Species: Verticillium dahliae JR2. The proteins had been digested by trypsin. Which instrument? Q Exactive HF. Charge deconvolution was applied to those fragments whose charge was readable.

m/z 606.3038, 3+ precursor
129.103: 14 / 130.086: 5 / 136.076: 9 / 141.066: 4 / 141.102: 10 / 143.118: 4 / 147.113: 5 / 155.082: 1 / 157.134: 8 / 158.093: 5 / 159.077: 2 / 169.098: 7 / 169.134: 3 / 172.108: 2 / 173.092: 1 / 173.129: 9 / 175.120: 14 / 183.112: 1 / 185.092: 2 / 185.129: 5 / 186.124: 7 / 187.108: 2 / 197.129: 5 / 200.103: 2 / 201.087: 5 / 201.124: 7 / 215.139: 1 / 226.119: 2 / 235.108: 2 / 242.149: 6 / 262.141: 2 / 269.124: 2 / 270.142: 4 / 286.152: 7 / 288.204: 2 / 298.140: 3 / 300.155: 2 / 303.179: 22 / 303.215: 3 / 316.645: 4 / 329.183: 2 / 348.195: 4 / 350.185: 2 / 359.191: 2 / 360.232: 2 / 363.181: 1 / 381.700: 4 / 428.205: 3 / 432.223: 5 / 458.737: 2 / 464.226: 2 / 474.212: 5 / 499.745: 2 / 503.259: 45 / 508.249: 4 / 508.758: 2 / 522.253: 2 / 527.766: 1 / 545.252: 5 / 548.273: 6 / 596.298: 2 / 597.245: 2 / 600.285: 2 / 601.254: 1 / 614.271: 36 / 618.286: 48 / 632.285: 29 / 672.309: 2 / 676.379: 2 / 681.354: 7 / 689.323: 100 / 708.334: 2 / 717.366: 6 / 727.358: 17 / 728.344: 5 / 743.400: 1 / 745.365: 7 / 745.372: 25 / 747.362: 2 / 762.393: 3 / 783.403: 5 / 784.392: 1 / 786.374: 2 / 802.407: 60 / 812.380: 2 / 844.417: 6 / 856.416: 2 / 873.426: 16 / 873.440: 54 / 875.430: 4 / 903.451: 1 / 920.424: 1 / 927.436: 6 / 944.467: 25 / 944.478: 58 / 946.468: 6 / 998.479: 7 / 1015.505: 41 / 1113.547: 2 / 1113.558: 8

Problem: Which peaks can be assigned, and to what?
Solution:
  175.120 y1
  303.179 y2
  432.223 y3
  503.259 y4
  618.286 y5
  689.323 y6
  802.407 y7
  873.440 y8
  944.478 y9
  186.124 b1
  474.212 b3
  545.252 b4
  632.285 b5
  316.645 b5^2
  745.365 b6
  873.426 b7
  944.467 b8
  1015.505 b9
  508.249 b9^2
  158.093 y1-NH3
  286.152 y2-NH3
  600.285 y5-H2O
  601.254 y5-NH3
  784.392 y7-H2O
  856.416 y8-NH3
  527.766 y10-H2O^2
  614.271 b5-H2O
  727.358 b6-H2O
  728.344 b6-NH3
  428.205 b7-H2O^2
  927.436 b8-NH3
  464.226 b8-NH3^2
  998.479 b9-NH3
  499.745 b9-NH3^2
  141.066 int(AS-H2O)
  157.134 int(AI-CO)
  159.077 int(AS)
  172.108 int(QA-CO)
  173.092 int(AE-CO)
  173.129 int(SL-CO)
  183.112 int(SL-H2O)
  185.129 int(AI)
  200.103 int(QA)
  201.087 int(AE)
  201.124 int(SL)
  242.149 int(LQ)
  300.155 int(IAD)
  329.183 int(SLQ)

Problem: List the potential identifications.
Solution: (+57.02)-KQC(+57.02)ASLQAAIADAEQR
ID confidence: 85%
Other candidates: K(+57.02)QC(+57.02)ASLQAAIADAEQR 5%
Same sequence; the site is what is uncertain.

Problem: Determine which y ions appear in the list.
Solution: y1, y2, y3, y4, y5, y6, y7, y8 and y9.